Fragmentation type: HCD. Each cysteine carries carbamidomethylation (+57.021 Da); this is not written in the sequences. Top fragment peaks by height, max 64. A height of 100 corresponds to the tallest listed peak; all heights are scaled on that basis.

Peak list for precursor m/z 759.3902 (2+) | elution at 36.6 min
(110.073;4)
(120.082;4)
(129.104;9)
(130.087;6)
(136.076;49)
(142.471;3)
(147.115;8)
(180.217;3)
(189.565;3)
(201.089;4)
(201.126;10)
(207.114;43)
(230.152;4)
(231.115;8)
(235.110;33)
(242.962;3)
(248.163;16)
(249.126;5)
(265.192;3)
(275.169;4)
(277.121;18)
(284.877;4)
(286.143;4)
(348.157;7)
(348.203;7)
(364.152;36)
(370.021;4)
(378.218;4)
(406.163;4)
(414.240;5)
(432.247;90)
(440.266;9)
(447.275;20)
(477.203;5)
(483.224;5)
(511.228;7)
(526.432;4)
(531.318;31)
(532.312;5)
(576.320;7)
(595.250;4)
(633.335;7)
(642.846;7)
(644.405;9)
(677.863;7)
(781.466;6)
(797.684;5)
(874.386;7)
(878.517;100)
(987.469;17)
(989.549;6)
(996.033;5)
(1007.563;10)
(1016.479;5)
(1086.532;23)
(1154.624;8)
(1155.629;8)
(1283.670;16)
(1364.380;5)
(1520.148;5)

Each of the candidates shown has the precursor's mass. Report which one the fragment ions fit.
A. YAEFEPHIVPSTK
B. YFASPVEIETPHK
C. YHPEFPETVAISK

YAEFEPHIVPSTK, listed as A.

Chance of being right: 0.99
Assigned peaks: 110.073 [imm H], 120.082 [imm F], 129.104 [y1-H2O], 130.087 [y1-NH3], 136.076 [imm Y], 147.115 [y1], 201.089 [AE internal], 207.114 [a2], 230.152 [y2-H2O], 235.110 [b2], 248.163 [y2], 249.126 [EF-CO internal], 277.121 [EF internal], 286.143 [PST internal], 348.157 [AEF internal], 364.152 [b3], 406.163 [EFE internal], 414.240 [y4-H2O], 432.247 [y4], 447.275 [PHIV internal], 477.203 [AEFE internal], 511.228 [b4], 531.318 [y5], 633.335 [y11-H2O^2+], 644.405 [y6], 677.863 [y12^2+], 781.466 [y7], 874.386 [b7], 878.517 [y8], 987.469 [b8], 989.549 [y9-H2O], 1007.563 [y9], 1086.532 [b9], 1154.624 [y10], 1155.629 [y10 isotope], 1283.670 [y11]